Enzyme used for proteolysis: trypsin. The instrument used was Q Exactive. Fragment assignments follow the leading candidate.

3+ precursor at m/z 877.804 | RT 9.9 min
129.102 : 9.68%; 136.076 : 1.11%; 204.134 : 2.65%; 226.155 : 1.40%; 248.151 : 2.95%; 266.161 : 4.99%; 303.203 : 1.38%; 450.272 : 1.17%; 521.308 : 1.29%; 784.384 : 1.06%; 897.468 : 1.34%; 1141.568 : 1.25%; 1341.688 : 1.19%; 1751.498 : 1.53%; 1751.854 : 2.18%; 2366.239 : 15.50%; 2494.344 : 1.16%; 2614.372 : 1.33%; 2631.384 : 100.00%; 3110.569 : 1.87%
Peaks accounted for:
- y(2), 204.134
- y(3), 303.203
- y(4), 450.272
- y(5), 521.308
- y(10), 1141.568
- y(12), 1341.688
- y(21), 2366.239
- y(22), 2494.344
- b(2), 266.161
- y(1)-18, 129.102
- b(2)-18, 248.151
- precursor, 2631.384
Leading candidate: HKPKATEEQLKTVMENFVAFVGK
ID confidence: fairly confident, 90%
Modified residues: none; Formula: C119H191N31O34S; Matched intensity: 92%; Bonds covered: 8 of 22; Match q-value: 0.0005; Observed mass: 2630.390 Da; Stretches of unproven order: P3-K11, T12-V13, M14-V18, G22-K23